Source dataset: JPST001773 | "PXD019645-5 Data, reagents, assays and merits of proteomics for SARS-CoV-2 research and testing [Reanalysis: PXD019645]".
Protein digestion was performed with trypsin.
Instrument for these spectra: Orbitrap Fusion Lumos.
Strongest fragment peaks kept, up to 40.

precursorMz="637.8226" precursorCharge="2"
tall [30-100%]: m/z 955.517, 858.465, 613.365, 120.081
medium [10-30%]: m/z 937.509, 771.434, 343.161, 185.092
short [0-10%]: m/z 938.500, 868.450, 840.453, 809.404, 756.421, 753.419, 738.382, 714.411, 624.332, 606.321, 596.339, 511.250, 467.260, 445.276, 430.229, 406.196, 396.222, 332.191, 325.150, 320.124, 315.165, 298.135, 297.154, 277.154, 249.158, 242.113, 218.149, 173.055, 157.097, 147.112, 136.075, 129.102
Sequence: DGFPSGTPALNAK (high)
Calculated mass: 1273.6303 Da | Backbone bonds with an ion: 10 of 12 | Neutral mass: 1273.631 Da
Peak annotations: 120.08: Imm-F; 129.10: y1-18; 147.11: y1; 157.10: int PS-28; 173.06: b2; 185.09: int PS; 218.15: y2; 242.11: int PSG; 315.17: y3-17; 320.12: b3; 332.19: y3; 343.16: int PSGT; 396.22: int PALN; 445.28: y4; 467.26: int PALNA; 511.25: int PSGTPA; 596.34: y6-17; 613.37: y6; 714.41: y7; 753.42: y8-18; 771.43: y8; 840.45: y9-18; 858.47: y9; 937.51: y10-18; 938.50: y10-17; 955.52: y10